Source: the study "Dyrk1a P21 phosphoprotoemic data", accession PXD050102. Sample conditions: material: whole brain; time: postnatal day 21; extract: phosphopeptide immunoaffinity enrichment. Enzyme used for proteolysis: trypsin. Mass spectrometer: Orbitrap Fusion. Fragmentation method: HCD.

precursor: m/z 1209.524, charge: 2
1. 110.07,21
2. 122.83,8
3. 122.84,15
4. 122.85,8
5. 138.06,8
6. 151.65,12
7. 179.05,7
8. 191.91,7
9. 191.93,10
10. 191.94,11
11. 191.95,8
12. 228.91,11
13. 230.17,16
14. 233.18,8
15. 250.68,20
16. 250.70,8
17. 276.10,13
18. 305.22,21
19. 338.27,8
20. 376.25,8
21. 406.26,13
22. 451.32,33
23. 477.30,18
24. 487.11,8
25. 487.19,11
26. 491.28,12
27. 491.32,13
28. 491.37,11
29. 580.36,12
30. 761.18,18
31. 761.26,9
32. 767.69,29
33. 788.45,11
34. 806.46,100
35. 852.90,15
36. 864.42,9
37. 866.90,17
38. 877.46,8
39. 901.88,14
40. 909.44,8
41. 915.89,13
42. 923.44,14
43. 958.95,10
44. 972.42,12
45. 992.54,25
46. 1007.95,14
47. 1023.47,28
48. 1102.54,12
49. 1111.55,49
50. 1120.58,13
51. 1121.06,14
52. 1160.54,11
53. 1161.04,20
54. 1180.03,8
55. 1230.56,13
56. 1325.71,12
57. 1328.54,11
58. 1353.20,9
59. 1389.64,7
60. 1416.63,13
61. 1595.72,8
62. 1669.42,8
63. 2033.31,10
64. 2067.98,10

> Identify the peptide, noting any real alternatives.
(+304.21)-TAS(+79.97)DS(+79.97)DEQQWPEEK(+304.21)
ID confidence: 0.99

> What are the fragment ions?
305.22 [intact tag] | 406.26 [b1+] | 451.32 [y1+] | 477.30 [b2+] | 580.36 [y2+] | 788.45 [y4-H2O+] | 806.46 [y4+] | 992.54 [y5+] | 1160.54 [precursor-H3PO4++] | 1161.04 [precursor-H3PO4++ isotope] | 1328.54 [b9-H3PO4+]

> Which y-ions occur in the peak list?
y1, y2, y4 and y5.

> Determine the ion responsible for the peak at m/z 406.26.
m/z 406.26 corresponds to b1+, i.e. the first residue (T), charge 1+.

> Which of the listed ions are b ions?
b1 and b2.

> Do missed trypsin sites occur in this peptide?
None present.